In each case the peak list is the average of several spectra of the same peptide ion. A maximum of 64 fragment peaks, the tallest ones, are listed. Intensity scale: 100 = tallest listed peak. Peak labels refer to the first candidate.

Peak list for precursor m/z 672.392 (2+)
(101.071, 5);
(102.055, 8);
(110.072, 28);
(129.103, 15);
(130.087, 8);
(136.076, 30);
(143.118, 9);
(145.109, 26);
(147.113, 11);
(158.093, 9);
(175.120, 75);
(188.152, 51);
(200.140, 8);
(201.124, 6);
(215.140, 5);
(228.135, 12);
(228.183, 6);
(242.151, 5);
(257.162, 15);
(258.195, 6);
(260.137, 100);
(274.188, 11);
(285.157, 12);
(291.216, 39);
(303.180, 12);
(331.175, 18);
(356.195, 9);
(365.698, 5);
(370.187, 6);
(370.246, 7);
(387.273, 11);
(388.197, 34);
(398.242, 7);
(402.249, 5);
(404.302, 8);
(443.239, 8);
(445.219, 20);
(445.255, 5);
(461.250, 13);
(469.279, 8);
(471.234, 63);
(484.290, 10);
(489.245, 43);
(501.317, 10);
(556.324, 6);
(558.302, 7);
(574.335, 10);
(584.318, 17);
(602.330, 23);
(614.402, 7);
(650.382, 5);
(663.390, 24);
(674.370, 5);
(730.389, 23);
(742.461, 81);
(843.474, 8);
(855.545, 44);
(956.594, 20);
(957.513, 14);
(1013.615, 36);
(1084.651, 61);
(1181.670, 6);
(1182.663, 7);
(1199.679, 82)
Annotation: 145.11 intact tag, 158.09 y1-17, 175.12 y1, 200.14 int(LN-28), 215.14 int(TI), 228.14 int(LN), 242.15 int(IAG), 257.16 y2-17, 260.14 b1, 274.19 y2, 285.16 int(GLN), 303.18 a2, 331.18 b2, 356.20 int(AGLN), 370.19 b3-18, 370.25 y3-17, 387.27 y3, 388.20 b3, 398.24 int(GLNI), 461.25 a4, 471.23 b4-18, 484.29 y4-17, 489.25 b4, 501.32 y4, 574.34 a5, 584.32 b5-18, 602.33 b5, 614.40 y5, 663.39 precursor-18^2, 730.39 b7, 742.46 y7, 843.47 b8, 855.55 y8, 956.59 y9, 957.51 b9, 1013.62 y10, 1084.65 y11
Call: [iTRAQ4plex]-DAGTIAGLNIVR
Probability correct: 0.99
Molecular formula: C55[13C]3H102N17[15N]O18 | Monoisotopic mass: 1342.7690 Da | Share of listed intensity explained: 69% | Stretches of unproven order: A6-G7

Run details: Species: Plasmodium falciparum. Fragmentation by HCD.